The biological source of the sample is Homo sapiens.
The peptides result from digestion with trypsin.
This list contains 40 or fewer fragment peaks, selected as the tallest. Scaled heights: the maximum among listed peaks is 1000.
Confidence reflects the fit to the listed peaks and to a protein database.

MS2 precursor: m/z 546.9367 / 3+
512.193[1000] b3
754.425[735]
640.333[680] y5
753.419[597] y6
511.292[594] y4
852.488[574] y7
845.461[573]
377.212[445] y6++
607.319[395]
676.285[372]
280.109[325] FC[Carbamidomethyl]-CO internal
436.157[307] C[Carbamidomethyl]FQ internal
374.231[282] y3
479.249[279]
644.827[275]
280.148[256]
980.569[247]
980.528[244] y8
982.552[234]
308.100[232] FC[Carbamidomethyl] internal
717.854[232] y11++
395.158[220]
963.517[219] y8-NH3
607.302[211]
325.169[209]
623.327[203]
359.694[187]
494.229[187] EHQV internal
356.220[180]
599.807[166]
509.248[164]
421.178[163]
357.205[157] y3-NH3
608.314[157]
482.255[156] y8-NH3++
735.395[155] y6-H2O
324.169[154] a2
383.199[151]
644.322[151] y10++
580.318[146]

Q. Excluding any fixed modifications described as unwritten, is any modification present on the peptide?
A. Reportable modification: yes; carbamidomethylation on the N-terminus and carbamidomethylation on C3.

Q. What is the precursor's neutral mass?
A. 1637.788 Da, which is the difference m/z − 1.00728 multiplied by 3.

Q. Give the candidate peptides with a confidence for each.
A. [Carbamidomethyl]-FFC[Carbamidomethyl]FQVLEHQVK
Posterior probability: 90%